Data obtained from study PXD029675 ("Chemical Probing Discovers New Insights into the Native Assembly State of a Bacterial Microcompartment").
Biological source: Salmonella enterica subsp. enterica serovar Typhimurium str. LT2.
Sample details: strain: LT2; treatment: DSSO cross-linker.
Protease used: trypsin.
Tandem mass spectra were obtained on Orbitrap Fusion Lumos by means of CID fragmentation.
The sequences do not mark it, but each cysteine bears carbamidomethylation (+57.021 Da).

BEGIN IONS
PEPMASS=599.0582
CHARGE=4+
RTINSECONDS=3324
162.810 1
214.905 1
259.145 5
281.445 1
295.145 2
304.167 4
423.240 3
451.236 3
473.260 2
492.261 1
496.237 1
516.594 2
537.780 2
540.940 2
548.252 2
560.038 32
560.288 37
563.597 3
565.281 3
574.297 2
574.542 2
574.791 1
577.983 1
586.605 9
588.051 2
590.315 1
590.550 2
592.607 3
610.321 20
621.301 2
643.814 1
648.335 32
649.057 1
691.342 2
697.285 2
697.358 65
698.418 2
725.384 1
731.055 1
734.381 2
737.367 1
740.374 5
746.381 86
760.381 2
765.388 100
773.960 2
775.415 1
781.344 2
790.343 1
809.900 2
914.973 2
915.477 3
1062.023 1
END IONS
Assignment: VGFFNPIASEKEEGTRLDLDR
Assignment confidence: highly likely, 95%
Modified residues: none
Molecular formula: C105H165N29O35
Monoisotopic mass: 2392.2023 Da
Cleavages seen: 10 of 20
Precursor neutral mass: 2392.204 Da
Assignments:
* 295.145 = internal-FF
* 304.167 = b(3)
* 423.240 = a(4)
* 451.236 = b(4)
* 473.260 = y(8)²⁺
* 516.594 = y(13)³⁺
* 537.780 = y(9)²⁺
* 548.252 = b(5)-NH3
* 560.038 = y(19)⁴⁺
* 560.288 = y(19)⁴⁺ isotope
* 565.281 = b(5)
* 574.297 = y(20)⁴⁺
* 610.321 = y(16)³⁺
* 648.335 = y(17)³⁺
* 697.358 = y(18)³⁺
* 740.374 = b(20)³⁺
* 746.381 = y(19)³⁺
* 765.388 = y(20)³⁺
* 775.415 = b(7)
* 914.973 = y(16)²⁺
* 915.477 = b(9)-H2O